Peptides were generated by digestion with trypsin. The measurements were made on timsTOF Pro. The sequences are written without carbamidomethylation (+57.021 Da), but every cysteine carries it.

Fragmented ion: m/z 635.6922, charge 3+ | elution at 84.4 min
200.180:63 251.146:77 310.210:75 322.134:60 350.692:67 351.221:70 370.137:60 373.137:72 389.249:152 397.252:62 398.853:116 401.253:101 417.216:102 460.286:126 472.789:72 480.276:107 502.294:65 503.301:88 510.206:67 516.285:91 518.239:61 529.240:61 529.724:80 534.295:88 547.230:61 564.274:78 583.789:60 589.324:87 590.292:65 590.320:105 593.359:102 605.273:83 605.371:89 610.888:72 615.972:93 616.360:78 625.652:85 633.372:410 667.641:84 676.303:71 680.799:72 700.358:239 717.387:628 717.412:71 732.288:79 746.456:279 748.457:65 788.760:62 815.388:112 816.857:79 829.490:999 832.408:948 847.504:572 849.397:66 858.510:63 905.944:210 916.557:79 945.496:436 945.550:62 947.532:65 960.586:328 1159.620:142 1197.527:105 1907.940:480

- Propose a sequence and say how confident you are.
  1. VHLPSVITILDQEATIR [almost certain, 99%]

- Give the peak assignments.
  389.249: y3
460.286: y4
589.324: y5
717.387: y6
832.408: y7
945.496: y8
1159.620: y10
534.295: b5
633.372: b6
746.456: b7
847.504: b8
960.586: b9
700.358: y6-NH3
350.692: y6-NH3 2+
815.388: y7-NH3
516.285: b5-H2O
829.490: b8-H2O
605.371: a6

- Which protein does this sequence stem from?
  Alpha-2-macroglobulin-like (LOC116038854, A0A8C9Y2E2, Sander lucioperca), residues 230 to 246.

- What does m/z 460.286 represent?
  m/z 460.286 is labelled y4, which refers to the last 4 residues (ATIR), charge 1+.